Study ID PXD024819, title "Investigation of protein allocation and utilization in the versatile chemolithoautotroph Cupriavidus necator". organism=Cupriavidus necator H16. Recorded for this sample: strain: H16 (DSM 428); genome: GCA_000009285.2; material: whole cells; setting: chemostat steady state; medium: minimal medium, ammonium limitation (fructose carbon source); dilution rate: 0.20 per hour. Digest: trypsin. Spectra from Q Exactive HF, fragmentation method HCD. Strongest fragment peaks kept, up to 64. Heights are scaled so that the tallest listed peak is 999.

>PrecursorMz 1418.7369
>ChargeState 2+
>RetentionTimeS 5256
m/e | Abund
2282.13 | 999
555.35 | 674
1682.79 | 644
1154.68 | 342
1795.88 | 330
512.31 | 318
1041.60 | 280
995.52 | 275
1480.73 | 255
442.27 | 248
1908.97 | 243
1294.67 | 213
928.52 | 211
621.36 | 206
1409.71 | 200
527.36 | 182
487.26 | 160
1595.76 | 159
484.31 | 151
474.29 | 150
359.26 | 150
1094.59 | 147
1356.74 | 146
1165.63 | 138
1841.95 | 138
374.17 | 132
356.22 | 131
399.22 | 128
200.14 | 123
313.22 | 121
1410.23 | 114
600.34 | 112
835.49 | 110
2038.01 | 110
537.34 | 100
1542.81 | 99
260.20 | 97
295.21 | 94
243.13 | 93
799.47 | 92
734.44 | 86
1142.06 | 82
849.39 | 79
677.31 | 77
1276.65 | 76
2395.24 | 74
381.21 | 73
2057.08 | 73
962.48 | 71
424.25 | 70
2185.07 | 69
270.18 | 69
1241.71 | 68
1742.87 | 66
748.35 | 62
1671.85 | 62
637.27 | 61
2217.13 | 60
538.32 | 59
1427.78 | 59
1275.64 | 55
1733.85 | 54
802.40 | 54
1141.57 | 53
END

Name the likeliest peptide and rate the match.
AKLELPFELISDADEAVC(+57.02)TLFDVIK
How sure: secure, 99%
Competing matches: none found

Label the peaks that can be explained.
200.14: b2+, 243.13: internal LE, 260.20: y2+, 295.21: b3-H2O+, 313.22: b3+, 356.22: internal LEL, 359.26: y3+, 374.17: internal PFE, 424.25: b4-H2O+, 442.27: b4+, 474.29: y4+, 484.31: internal KLEL, 487.26: internal ELPF, 527.36: a5+, 537.34: b5-H2O+, 538.32: b5-NH3+, 555.35: b5+, 600.34: internal PFELI, 621.36: y5+, 734.44: y6+, 799.47: b7+, 835.49: y7+, 928.52: b8+, 995.52: y8+, 1041.60: b9+, 1094.59: y9+, 1141.57: y20++, 1142.06: y20++ iso1, 1154.68: b10+, 1165.63: y10+, 1241.71: b11+, 1276.65: y11-H2O+, 1294.67: y11+, 1356.74: b12+, 1409.71: y12+, 1410.23: p-NH3++, 1427.78: b13+, 1480.73: y13+, 1542.81: b14+, 1595.76: y14+, 1671.85: b15+, 1682.79: y15+, 1742.87: b16+, 1795.88: y16+, 1841.95: b17+, 1908.97: y17+, 2038.01: y18+, 2185.07: y19+, 2282.13: y20+

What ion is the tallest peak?
That's y20+ at m/z 2282.13, in other words the last 20 residues (PFELISDADEAVCTLFDVIK), charge 1+.

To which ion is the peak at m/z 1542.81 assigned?
The ion at m/z 1542.81 is b14+, corresponding to the first 14 residues (AKLELPFELISDAD), charge 1+.

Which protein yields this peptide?
thioredoxin-dependent peroxiredoxin (H16_A2269, Q0K9F5), residues 82 to 106.